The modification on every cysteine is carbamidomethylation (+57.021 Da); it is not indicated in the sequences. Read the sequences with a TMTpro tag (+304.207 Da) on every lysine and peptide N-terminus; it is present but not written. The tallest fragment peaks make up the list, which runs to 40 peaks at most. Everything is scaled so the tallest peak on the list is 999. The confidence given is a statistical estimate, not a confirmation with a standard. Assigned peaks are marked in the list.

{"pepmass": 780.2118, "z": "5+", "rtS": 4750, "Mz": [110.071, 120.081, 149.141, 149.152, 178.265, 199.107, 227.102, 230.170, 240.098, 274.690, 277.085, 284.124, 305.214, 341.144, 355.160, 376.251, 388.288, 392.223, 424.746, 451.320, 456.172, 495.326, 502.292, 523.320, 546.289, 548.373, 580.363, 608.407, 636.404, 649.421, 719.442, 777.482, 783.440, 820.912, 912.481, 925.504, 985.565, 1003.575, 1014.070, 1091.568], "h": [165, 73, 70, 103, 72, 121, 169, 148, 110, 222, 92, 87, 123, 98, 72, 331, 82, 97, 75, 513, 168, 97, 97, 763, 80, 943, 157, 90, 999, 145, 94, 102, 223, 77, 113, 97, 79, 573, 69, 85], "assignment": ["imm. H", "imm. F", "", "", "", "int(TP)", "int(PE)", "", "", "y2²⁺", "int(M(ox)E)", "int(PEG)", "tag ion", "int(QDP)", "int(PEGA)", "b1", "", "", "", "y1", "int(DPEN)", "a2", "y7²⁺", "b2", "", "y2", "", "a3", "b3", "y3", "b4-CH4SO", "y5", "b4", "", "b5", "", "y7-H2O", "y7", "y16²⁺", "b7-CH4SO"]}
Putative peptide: AFLM(ox)EQDPENDFLVTSHIHLHVPEGATPK (prob. 90%)
Formula: C163[13C]14H272N40[15N]4O52S
Theoretical neutral mass: 3896.0064 Da
Bond coverage: 11 of 28
From protein: Lon protease homolog, mitochondrial (Lonp1, Q8CGK3)
Location: 812-840
Measured neutral mass: 3896.023 Da
Order taken from the database: Q6-L13, V14-V22, P23-E24, G25-A26

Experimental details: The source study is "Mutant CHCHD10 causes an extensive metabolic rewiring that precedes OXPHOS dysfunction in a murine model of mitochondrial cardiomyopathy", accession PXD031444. This one is from Mus musculus. The sample: material: heart. The peptides come from proteins digested with trypsin. For these measurements the instrument was Orbitrap Fusion Lumos and fragmentation was done by HCD.